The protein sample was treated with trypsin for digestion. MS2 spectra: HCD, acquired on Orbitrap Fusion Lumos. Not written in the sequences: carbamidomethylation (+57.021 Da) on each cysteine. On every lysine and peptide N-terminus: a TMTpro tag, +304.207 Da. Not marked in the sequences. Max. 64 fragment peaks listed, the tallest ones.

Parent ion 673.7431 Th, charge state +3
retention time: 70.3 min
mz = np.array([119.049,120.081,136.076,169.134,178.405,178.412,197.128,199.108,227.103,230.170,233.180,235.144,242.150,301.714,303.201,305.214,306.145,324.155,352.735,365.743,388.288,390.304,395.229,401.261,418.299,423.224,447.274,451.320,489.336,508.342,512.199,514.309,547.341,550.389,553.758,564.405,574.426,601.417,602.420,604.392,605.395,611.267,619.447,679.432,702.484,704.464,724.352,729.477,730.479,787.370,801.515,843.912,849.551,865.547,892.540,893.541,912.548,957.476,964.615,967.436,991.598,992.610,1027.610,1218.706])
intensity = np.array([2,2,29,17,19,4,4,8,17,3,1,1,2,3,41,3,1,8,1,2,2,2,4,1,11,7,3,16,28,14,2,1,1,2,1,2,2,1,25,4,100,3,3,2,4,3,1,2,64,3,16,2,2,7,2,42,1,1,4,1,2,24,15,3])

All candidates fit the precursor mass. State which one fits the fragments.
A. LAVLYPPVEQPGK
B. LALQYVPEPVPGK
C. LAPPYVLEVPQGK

Chosen: B (LALQYVPEPVPGK).

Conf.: confident
Peak annotations:
mz,ion
136.08,imm. Y
169.13,internal-VP-CO
197.13,internal-VP
199.11,internal-PE-CO
227.10,internal-PE
242.15,internal-LQ
303.20,y(3)++
305.21,intact tag
306.15,internal-PEP-H2O
324.16,internal-PEP
352.74,y(4)++
390.30,a(1)
401.26,y(5)++
418.30,b(1)
423.22,internal-VPEP
451.32,y(1)
489.34,b(2)
508.34,y(2)
514.31,y(7)++
574.43,a(3)
602.42,b(3)
605.40,y(3)
702.48,a(4)
704.46,y(4)
730.48,b(4)
801.52,y(5)
865.55,a(5)
893.54,b(5)
912.55,y(6)-H2O
964.62,a(6)
992.61,b(6)
1027.61,y(7)
1218.71,b(8)